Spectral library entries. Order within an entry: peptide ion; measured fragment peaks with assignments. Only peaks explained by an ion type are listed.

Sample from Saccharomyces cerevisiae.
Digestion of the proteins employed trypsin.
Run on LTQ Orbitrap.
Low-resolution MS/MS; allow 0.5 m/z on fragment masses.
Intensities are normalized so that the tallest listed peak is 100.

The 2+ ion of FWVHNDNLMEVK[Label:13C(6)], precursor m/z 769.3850
306.33 , 11 (a2)
334.29 , 27 (b2)
415.31 , 8 (b3-H2O)
553.31 , 73 (y9++)
570.35 , 23 (b4)
571.25 , 8 (b4 M+1)
602.77 , 94 (y10++)
696.16 , 21 (y11++)
739.47 , 47 (y6)
760.31 , 57 (precursor-H2O++)
854.53 , 16 (y7)
968.51 , 70 (y8)
1088.57 , 8 (y9-NH3)
1105.59 , 100 (y9)
1204.69 , 58 (y10)
Confidence in the match: 0.99

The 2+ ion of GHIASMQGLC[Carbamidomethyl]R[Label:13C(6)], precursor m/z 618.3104
195.18 , 25 (b2)
308.23 , 32 (b3)
379.17 , 13 (b4)
466.30 , 9 (b5)
511.39 , 22 (y4)
609.60 , 100 (precursor-H2O++)
770.42 , 19 (y6)
771.51 , 8 (y6 M+1)
857.49 , 30 (y7)
858.36 , 6 (y7 M+1)
928.64 , 83 (y8)
929.52 , 27 (y8 M+1)
1041.67 , 50 (y9)
1042.54 , 17 (y9 M+1)
Confidence in the match: 0.99